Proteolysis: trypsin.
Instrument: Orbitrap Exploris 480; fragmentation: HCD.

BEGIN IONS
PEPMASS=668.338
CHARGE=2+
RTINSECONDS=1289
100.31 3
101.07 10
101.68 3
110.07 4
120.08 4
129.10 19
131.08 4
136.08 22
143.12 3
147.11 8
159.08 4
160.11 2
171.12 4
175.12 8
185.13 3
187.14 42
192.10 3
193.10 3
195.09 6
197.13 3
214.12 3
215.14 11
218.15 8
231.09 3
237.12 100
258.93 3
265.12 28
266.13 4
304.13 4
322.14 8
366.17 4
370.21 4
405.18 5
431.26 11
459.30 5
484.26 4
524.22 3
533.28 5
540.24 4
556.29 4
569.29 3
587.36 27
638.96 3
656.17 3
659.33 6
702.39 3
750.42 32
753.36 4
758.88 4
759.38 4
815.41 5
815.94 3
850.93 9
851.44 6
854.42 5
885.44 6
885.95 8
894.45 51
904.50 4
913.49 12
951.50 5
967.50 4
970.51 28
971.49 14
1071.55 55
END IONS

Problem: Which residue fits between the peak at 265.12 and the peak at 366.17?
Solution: A difference of 101.05 is observed; it matches threonine (T), residue mass 101.05.

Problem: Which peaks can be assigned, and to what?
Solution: 147.11 (y1 +K) | 218.15 (y2 +A) | 431.26 (y4 +NV) | 587.36 (y6 +GV) | 750.42 (y7 +Y) | 913.49 (y8 +Y) | 970.51 (y9 +G) | 1071.55 (y10 +T) | 265.12 (b2 +TY) | 366.17 (b3 +T) | 129.10 (y1-H2O) | 405.18 (b4-H2O) | 237.12 (a2) | 659.33 (p-H2O++) | 131.08 (int(TG-CO)) | 143.12 (int(VA-CO)) | 159.08 (int(TG)) | 171.12 (int(VA)) | 304.13 (int(YTG-H2O)) | 322.14 (int(YTG)) | 370.21 (int(GVNV)) | 136.08 (imm. Y)

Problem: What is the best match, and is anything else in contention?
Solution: TYTGYYGVNVAK (prob. 99%)

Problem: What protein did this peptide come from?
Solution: Chemotaxis protein CheV (C3Y92_12830, A0A4V0YQZ9, Solidesulfovibrio carbinolicus), residues 31 to 42.

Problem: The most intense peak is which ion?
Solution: The ion a2 gives the peak at m/z 237.12; it corresponds to the first 2 residues (TY), charge 1+, minus CO.

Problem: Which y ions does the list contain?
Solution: y1, y2, y4, y6, y7, y8, y9 and y10.